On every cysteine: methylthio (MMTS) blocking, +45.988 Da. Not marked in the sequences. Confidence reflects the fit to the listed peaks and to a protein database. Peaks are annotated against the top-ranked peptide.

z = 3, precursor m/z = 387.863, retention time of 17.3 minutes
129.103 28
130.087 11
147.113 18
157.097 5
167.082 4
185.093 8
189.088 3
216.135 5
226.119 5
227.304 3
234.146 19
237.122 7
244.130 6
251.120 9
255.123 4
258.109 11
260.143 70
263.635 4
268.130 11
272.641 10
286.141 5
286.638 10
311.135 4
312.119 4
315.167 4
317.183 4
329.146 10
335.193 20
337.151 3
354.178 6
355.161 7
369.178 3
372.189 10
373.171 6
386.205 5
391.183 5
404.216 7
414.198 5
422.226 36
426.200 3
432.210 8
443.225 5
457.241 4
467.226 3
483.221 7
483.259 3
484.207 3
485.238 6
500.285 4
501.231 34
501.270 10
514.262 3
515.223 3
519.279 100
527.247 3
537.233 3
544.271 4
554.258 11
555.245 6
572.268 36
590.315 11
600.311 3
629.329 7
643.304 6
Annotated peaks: 129.103 y1-H2O, 130.087 y1-NH3, 147.113 y1, 157.097 int PS-CO, 167.082 int PS-H2O, 185.093 int PS, 189.088 int ST, 216.135 a2, 226.119 b2-H2O, 234.146 y2, 244.130 b2, 251.120 b4²⁺, 258.109 int QE, 260.143 y5²⁺, 268.130 int PST-H2O, 286.141 int PST, 286.638 b5²⁺, 311.135 int QEA-H2O, 317.183 y3-H2O, 329.146 int QEA, 335.193 y3, 354.178 b3-H2O, 355.161 b3-NH3, 369.178 int EAAP, 372.189 b3, 373.171 int PSTS, 386.205 int KQE, 404.216 y4-H2O, 414.198 b8²⁺, 422.226 y4, 457.241 int KQEA, 483.221 b4-H2O, 484.207 b4-NH3, 501.231 b4, 501.270 y5-H2O, 519.279 y5, 544.271 a5, 554.258 b5-H2O, 555.245 b5-NH3, 572.268 b5, 590.315 y6, 643.304 b6
Suggested sequence: DKQEAAPSTSK
Match probability: 0.99
Also possible: none
PTMs: none | Formula: C47H80N14O20 | Matched intensity: 85% | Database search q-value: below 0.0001 | Order not shown by the fragments: D1-K2

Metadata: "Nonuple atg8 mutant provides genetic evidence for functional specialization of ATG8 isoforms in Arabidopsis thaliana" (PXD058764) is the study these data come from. Sample from Arabidopsis thaliana. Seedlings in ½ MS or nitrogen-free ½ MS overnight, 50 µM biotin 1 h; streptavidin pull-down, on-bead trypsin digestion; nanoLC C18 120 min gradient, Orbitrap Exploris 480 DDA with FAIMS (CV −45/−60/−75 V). Sample conditions: strain: Col-0; material: seedlings, 7-day-old; extract: streptavidin pull-down of biotinylated proteins, on-bead trypsin digest. Proteins were digested with trypsin. Acquisition details: instrument Orbitrap Exploris 480, fragmentation HCD.